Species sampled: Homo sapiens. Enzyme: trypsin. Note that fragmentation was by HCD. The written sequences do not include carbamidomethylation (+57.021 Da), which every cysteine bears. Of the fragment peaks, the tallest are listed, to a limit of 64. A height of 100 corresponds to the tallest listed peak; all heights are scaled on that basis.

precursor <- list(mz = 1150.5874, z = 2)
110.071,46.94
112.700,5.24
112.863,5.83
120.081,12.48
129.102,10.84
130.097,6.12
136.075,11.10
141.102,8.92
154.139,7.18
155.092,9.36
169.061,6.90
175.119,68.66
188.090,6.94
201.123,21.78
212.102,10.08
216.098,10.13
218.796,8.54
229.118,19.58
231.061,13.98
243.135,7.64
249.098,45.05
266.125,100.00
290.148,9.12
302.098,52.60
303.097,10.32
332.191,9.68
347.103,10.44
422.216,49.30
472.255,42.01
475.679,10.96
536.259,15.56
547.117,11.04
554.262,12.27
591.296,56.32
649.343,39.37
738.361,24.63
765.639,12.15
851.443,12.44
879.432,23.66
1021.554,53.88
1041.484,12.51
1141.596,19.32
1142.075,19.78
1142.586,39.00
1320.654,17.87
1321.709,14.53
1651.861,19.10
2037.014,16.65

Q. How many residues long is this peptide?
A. Number of residues: 21.

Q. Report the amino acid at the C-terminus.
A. Arginine, written R.

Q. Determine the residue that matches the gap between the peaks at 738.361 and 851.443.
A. The spacing of 113.082 matches leucine or isoleucine (L/I), whose residue mass is 113.084.

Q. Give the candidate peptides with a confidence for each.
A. HQGVNITETGLEGLLFGMLDR - near certain

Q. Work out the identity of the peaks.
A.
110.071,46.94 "H immonium"
112.700,5.24 "unassigned"
112.863,5.83 "unassigned"
120.081,12.48 "F immonium"
129.102,10.84 "unassigned"
130.097,6.12 "unassigned"
136.075,11.10 "unassigned"
141.102,8.92 "unassigned"
154.139,7.18 "unassigned"
155.092,9.36 "unassigned"
169.061,6.90 "unassigned"
175.119,68.66 "y1"
188.090,6.94 "unassigned"
201.123,21.78 "int(LD-CO)"
212.102,10.08 "unassigned"
216.098,10.13 "unassigned"
218.796,8.54 "unassigned"
229.118,19.58 "int(LD)"
231.061,13.98 "unassigned"
243.135,7.64 "int(LE)"
249.098,45.05 "b2-NH3"
266.125,100.00 "b2"
290.148,9.12 "y2"
302.098,52.60 "unassigned"
303.097,10.32 "unassigned"
332.191,9.68 "unassigned"
347.103,10.44 "unassigned"
422.216,49.30 "b4"
472.255,42.01 "unassigned"
475.679,10.96 "unassigned"
536.259,15.56 "b5"
547.117,11.04 "unassigned"
554.262,12.27 "unassigned"
591.296,56.32 "y5"
649.343,39.37 "b6"
738.361,24.63 "y6"
765.639,12.15 "unassigned"
851.443,12.44 "y7"
879.432,23.66 "b8"
1021.554,53.88 "y9"
1041.484,12.51 "unassigned"
1141.596,19.32 "p-H2O 2+"
1142.075,19.78 "p-NH3 2+"
1142.586,39.00 "p-NH3 2+ iso1"
1320.654,17.87 "unassigned"
1321.709,14.53 "unassigned"
1651.861,19.10 "y15"
2037.014,16.65 "unassigned"

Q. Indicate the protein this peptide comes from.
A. HEAT repeat-containing protein 5B (HEATR5B, Q9P2D3), residues 1139 to 1159.

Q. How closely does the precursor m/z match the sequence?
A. Computed m/z 1150.5888, giving -1.2 ppm error.

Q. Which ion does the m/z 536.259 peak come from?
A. Peak at m/z 536.259, assigned b5: the first 5 residues (HQGVN), charge 1+.